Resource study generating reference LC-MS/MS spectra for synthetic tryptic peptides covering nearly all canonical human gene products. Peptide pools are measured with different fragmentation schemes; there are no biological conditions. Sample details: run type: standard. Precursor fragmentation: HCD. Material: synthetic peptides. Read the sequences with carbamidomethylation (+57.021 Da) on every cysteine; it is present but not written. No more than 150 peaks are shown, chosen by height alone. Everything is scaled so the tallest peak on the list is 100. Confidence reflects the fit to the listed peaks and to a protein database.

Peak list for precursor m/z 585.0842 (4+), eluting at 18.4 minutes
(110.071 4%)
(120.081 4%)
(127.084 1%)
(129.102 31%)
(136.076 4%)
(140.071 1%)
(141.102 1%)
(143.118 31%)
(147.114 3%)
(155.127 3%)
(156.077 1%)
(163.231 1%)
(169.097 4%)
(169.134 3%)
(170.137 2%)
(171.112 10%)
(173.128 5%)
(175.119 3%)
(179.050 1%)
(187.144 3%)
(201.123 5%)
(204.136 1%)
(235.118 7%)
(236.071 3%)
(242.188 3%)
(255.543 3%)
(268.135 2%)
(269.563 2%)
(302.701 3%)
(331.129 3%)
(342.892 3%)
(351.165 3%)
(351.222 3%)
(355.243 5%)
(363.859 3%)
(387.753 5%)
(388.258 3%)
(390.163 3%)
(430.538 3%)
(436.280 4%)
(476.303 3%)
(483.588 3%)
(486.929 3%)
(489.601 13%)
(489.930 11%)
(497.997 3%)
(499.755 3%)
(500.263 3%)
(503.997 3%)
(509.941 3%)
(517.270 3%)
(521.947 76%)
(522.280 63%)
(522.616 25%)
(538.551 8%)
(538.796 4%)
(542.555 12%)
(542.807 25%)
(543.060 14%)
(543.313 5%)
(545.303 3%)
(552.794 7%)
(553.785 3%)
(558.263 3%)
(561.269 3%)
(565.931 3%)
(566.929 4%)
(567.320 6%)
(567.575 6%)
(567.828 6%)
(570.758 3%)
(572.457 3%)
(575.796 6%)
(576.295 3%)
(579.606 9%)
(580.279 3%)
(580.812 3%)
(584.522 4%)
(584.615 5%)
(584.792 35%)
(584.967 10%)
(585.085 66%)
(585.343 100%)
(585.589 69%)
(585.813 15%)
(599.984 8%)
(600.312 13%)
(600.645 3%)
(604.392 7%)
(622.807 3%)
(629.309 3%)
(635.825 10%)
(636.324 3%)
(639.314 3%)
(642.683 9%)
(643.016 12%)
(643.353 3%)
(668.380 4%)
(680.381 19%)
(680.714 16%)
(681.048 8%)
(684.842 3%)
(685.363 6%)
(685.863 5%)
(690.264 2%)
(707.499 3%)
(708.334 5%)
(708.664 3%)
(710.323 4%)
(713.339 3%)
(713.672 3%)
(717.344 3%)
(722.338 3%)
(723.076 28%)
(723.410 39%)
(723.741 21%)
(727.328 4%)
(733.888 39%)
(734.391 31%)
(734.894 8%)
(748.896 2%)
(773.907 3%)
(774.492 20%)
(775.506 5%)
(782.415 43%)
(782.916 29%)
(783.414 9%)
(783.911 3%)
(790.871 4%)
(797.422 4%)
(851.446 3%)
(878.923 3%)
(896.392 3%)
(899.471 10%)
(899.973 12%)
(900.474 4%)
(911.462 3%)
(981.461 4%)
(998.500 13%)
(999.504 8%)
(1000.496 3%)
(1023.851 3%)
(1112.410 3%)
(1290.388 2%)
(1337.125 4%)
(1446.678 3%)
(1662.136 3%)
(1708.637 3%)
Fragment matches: 175.119: y1 +R | 600.312: y12++ | 635.825: y13++ +A | 685.363: y14++ +V | 733.888: y15++ +P | 489.601: y15+++ | 782.415: y16++ +P | 521.947: y16+++ | 899.471: y18++ +PH | 599.984: y18+++ | 642.683: y19+++ +K | 680.381: y20+++ +I | 723.076: y21+++ +K | 542.555: y21++++ | 171.112: b2 +AV | 774.492: b7 | 387.753: b7++ | 436.280: b8++ +P | 773.907: y16-NH3++ | 141.102: b3-H2O++ | 143.118: a2 | 585.085: precursor++++ | 169.097: internal-AP | 235.118: internal-PH | 242.188: internal-KI | 110.071: imm. H | 388.258: b7++ isotope | 522.280: y16+++ isotope | 522.616: y16+++ 2nd isotope | 542.807: y21++++ isotope | 543.060: y21++++ 2nd isotope | 543.313: y21++++ 3rd isotope | 636.324: y13++ isotope | 643.016: y19+++ isotope | 643.353: y19+++ 2nd isotope | 680.714: y20+++ isotope | 681.048: y20+++ 2nd isotope | 685.863: y14++ isotope | 723.410: y21+++ isotope | 723.741: y21+++ 2nd isotope | 734.391: y15++ isotope | 734.894: y15++ 2nd isotope | 782.916: y16++ isotope | 783.414: y16++ 2nd isotope | 783.911: y16++ 3rd isotope | 899.973: y18++ isotope | 900.474: y18++ 2nd isotope
Putative peptide: AVKIKPHPPVAPRPSSGSTAPSR
Probability: 90%
Elemental formula: C103H173N33O29
Precursor neutral mass: 2336.308 Da